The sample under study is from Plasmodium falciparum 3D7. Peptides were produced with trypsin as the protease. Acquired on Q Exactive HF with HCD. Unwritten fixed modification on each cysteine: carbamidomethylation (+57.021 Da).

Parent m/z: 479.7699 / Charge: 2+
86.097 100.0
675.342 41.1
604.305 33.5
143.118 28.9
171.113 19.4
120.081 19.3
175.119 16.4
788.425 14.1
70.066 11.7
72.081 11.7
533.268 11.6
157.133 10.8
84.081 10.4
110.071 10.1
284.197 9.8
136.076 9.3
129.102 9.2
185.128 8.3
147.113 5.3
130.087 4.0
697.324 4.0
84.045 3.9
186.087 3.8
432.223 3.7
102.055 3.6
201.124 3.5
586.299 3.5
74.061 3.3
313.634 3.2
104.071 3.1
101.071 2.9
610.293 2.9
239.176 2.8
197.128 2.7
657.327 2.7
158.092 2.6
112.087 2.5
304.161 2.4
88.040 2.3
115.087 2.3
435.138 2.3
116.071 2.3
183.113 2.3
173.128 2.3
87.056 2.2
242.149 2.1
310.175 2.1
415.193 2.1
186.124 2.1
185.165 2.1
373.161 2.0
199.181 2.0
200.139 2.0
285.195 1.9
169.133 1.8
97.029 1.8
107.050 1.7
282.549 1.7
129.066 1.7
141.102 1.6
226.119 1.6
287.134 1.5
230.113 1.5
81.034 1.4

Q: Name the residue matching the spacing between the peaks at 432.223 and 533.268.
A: Subtraction gives 101.045, which matches the residue mass of threonine (T) (101.048).

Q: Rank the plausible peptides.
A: GLLAATQER
Est. probability: 0.99

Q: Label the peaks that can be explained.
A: 74.06 is T immonium, 84.05 is E-18 immonium, 86.10 is L/I immonium, 101.07 is Q immonium, 102.06 is E immonium, 112.09 is R-17 immonium, 143.12 is a2, 157.13 is int(LA-28), 158.09 is y1-17, 171.11 is b2, 175.12 is y1, 185.13 is int(LA), 230.11 is int(TQ), 284.20 is b3, 287.13 is y2-17, 304.16 is y2, 415.19 is y3-17, 432.22 is y3, 533.27 is y4, 586.30 is y5-18, 604.31 is y5, 657.33 is y6-18, 675.34 is y6, 788.43 is y7

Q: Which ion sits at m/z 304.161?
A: What appears at m/z 304.161 is y2, namely the last 2 residues (ER), charge 1+.

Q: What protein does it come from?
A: DNA helicase (PF3D7_1211700, Q8I5T4), residues 167 to 175.

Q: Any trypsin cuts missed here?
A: The peptide contains none.

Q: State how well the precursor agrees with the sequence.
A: That is an error of +0.9 ppm, since the calculated m/z is 479.7694.